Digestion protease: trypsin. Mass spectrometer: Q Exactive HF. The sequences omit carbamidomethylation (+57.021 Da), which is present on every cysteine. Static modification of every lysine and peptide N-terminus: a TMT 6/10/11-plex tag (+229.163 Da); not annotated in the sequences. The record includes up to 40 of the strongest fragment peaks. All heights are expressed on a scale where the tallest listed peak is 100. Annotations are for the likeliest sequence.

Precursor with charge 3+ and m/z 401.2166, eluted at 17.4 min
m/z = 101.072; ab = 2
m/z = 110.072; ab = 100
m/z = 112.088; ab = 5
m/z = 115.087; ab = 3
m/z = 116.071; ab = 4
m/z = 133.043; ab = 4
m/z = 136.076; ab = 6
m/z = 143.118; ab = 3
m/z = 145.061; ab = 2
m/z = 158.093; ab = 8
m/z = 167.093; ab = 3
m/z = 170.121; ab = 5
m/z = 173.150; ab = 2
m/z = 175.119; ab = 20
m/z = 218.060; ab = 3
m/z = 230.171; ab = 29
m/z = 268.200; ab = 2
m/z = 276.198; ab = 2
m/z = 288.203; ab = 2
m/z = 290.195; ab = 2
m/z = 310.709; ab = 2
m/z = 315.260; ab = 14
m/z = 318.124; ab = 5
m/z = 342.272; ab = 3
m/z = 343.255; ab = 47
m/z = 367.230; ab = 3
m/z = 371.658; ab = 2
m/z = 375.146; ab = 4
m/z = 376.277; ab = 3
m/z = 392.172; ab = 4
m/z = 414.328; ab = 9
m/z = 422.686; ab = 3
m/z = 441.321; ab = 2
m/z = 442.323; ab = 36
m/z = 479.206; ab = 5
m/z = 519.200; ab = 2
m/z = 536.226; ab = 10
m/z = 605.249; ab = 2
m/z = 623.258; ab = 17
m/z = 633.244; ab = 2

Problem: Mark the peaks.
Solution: 175.12 is y1 +R | 392.17 is y3 +GC | 479.21 is y4 +S | 536.23 is y5 +G | 623.26 is y6 +S | 343.26 is b1 +L | 442.32 is b2 +V | 290.20 is b3^2 +H | 158.09 is y1-17 | 318.12 is y2-17 | 375.15 is y3-17 | 519.20 is y5-17 | 605.25 is y6-18 | 371.66 is y7-18^2 | 315.26 is a1 | 414.33 is a2 | 145.06 is int(SG) | 218.06 is int(GC) | 110.07 is immonium H | 112.09 is immonium R-17 | 133.04 is immonium C(cam) | 230.17 is intact tag

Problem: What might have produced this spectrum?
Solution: LVHSGSGCR
Probability correct: 0.99

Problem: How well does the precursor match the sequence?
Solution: We calculate m/z 401.2152, so the error is +3.6 ppm.

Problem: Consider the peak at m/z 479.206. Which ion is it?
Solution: Peak at m/z 479.206, assigned y4: the last 4 residues (SGCR), charge 1+.